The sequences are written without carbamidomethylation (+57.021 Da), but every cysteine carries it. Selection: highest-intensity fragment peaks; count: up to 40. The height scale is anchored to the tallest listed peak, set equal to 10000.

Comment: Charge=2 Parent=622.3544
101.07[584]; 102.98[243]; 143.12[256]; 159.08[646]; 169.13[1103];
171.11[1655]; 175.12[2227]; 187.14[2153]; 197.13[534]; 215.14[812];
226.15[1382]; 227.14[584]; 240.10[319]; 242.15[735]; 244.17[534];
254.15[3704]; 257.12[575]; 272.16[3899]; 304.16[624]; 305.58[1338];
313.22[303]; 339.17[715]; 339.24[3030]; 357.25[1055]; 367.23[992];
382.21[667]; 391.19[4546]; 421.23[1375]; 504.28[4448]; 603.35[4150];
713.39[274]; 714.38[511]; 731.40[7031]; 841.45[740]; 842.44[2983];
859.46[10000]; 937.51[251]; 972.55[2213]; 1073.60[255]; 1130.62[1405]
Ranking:
- LGTIQQVISER [99%]
Mods: none
Formula: C53H94N16O18
Error: +0.8 ppm
Intensity explained: 84%
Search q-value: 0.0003
Protein: Collagen alpha-3(VI) chain (Col6a3, E9PWQ3)
Organism: Mus musculus
Measured neutral mass: 1242.694 Da
Order not shown by the fragments: none
Peaks accounted for:
101.07[584] = imm(Q); 102.98[243] = unassigned; 143.12[256] = a2; 159.08[646] = GT internal; 169.13[1103] = unassigned;
171.11[1655] = b2; 175.12[2227] = y1; 187.14[2153] = TI-CO internal; 197.13[534] = TI-H2O internal; 215.14[812] = TI internal;
226.15[1382] = unassigned; 227.14[584] = unassigned; 240.10[319] = unassigned; 242.15[735] = IQ internal; 244.17[534] = a3;
254.15[3704] = b3-H2O; 257.12[575] = QQ internal; 272.16[3899] = b3; 304.16[624] = y2; 305.58[1338] = unassigned;
313.22[303] = unassigned; 339.17[715] = unassigned; 339.24[3030] = unassigned; 357.25[1055] = unassigned; 367.23[992] = b4-H2O;
382.21[667] = unassigned; 391.19[4546] = y3; 421.23[1375] = y7-H2O++; 504.28[4448] = y4; 603.35[4150] = y5;
713.39[274] = y6-H2O; 714.38[511] = y6-NH3; 731.40[7031] = y6; 841.45[740] = y7-H2O; 842.44[2983] = y7-NH3;
859.46[10000] = y7; 937.51[251] = unassigned; 972.55[2213] = y8; 1073.60[255] = y9; 1130.62[1405] = y10

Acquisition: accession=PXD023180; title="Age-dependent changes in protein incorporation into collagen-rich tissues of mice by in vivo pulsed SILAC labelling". Species of origin: Mus musculus. Proteins were cut into peptides with trypsin. Fragmented by HCD.